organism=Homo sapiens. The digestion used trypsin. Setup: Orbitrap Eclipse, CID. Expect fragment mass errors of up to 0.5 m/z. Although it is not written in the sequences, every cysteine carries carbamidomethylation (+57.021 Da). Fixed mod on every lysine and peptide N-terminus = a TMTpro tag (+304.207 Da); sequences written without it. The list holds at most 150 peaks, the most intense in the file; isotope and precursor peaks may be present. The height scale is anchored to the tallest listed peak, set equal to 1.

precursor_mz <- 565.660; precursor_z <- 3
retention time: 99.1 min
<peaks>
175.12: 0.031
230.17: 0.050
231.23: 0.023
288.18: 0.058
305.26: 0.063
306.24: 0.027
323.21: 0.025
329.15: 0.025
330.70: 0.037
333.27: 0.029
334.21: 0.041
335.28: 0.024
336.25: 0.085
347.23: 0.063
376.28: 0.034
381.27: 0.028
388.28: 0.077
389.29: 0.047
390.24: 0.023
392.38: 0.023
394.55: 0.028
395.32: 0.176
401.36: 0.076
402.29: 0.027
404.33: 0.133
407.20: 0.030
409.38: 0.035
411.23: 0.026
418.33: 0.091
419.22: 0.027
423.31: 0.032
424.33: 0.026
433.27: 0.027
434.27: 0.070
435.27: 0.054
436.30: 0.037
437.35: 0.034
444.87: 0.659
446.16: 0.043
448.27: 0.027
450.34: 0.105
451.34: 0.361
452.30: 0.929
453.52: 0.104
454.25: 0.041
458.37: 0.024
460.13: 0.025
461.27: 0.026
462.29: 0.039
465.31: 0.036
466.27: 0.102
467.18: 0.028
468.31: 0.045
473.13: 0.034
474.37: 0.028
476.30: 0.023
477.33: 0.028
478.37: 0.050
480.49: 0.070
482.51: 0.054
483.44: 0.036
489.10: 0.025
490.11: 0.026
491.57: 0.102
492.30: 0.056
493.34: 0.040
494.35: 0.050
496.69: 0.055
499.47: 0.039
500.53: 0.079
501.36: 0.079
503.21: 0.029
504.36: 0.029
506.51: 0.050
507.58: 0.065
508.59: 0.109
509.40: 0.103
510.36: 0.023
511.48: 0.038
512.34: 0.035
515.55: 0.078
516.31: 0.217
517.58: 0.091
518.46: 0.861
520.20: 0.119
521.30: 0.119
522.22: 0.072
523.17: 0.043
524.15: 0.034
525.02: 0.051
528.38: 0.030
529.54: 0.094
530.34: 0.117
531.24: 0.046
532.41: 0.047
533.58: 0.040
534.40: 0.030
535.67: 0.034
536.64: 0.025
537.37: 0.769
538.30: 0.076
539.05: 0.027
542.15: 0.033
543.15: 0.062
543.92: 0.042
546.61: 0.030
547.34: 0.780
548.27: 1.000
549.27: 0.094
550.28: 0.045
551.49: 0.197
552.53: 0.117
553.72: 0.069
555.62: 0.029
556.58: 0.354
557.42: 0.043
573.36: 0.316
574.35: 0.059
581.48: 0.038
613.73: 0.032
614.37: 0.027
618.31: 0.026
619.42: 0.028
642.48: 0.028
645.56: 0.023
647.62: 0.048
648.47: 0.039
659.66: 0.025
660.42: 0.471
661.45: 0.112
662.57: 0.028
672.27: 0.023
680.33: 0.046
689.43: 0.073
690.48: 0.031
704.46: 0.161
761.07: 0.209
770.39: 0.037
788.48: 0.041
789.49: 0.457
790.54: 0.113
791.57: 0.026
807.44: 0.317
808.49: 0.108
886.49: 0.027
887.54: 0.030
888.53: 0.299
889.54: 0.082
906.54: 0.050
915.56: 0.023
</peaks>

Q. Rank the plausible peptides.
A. EILEVFSGDLLR
Match probability: 0.99

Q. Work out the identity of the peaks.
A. 175.12 -> y1 +R; 288.18 -> y2 +L; 401.36 -> y3 +L; 516.31 -> y4 +D; 573.36 -> y5 +G; 807.44 -> y7 +FS; 404.33 -> y7^2; 906.54 -> y8 +V; 434.27 -> b1 +E; 547.34 -> b2 +I; 789.49 -> b4 +LE; 888.53 -> b5 +V; 704.46 -> b10^2; 761.07 -> b11^2 +L; 395.32 -> y7-18^2 or b4^2; 444.87 -> b5^2 or y8-18^2; 518.46 -> y9^2 or b6^2; 660.42 -> b3 or y6; 402.29 -> y3 M+1; 574.35 -> y5 M+1; 790.54 -> b4 M+1; 808.49 -> y7 M+1; 889.54 -> b5 M+1

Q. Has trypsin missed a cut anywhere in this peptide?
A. No.

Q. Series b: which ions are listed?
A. b1, b2, b4, b5, b10 and b11.